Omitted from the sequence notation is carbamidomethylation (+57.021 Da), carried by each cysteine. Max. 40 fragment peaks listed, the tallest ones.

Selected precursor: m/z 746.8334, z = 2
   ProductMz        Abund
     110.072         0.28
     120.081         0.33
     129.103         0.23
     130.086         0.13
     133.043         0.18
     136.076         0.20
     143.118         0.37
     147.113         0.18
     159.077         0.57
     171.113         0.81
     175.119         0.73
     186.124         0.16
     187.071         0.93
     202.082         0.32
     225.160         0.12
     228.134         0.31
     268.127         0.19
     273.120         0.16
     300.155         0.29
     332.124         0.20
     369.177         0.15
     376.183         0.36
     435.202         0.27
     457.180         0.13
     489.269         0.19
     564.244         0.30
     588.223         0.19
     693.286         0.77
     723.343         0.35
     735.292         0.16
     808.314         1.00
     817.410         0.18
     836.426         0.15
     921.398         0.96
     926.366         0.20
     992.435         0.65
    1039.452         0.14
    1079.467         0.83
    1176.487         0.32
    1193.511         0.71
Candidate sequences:
* DALNSAIDEEMER, confident
Monoisotopic mass: 1491.6511 Da
Stretches of unproven order: D1-A2, M11-E12
Annotation:
159.08 a2
175.12 y1
187.07 b2
202.08 int NS
228.13 int LN
273.12 int NSA
300.16 b3
435.20 y3
564.24 y4
693.29 y5
808.31 y6
921.40 y7
992.44 y8
1079.47 y9
1176.49 y10-NH3
1193.51 y10

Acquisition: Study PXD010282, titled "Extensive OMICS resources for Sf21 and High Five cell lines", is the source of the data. Species in the dataset: Spodoptera frugiperda and Trichoplusia ni. Sample conditions: strain: Sf21; material: cells; extract: tryptic peptides, high pH reversed-phase prefractionated; method: MaxQuant Andromeda peak list, HCD FTMS. Protease: trypsin. Fragment peaks have been charge-reduced to 1+ wherever their charge could be determined.